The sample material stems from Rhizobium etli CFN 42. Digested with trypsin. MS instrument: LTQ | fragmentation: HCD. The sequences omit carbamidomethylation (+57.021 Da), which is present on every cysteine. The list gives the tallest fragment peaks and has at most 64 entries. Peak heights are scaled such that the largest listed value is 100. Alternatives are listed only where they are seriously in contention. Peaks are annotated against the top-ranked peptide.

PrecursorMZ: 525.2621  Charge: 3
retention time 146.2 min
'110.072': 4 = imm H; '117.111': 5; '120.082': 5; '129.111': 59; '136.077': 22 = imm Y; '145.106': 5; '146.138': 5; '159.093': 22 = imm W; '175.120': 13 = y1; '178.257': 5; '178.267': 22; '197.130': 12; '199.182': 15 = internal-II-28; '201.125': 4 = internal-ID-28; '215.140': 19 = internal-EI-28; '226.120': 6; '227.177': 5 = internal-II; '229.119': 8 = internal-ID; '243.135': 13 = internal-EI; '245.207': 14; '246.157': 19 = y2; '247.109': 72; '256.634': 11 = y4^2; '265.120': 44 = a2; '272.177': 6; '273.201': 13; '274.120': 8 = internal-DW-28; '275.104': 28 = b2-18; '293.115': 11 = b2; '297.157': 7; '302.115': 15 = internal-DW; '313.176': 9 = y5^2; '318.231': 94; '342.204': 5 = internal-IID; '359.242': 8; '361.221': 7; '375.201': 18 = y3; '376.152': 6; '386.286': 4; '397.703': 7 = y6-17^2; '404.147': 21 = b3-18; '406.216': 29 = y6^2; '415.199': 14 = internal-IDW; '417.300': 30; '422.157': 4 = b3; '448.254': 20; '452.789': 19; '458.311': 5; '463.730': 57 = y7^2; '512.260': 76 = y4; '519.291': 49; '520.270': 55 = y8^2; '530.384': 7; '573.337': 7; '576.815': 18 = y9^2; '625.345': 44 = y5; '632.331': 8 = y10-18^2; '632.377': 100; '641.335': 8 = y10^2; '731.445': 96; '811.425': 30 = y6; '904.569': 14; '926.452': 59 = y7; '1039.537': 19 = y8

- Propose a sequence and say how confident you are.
  1. EYEIIDWIHEAR, 0.99

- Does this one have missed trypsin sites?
  Zero missed sites.

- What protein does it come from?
  3-dehydroquinate dehydratase (aroQ, Q2K7W7), residues 54 to 65.

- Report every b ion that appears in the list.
  b2 and b3.

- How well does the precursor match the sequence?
  Compared with the calculated m/z (525.2597), the error amounts to +4.6 ppm.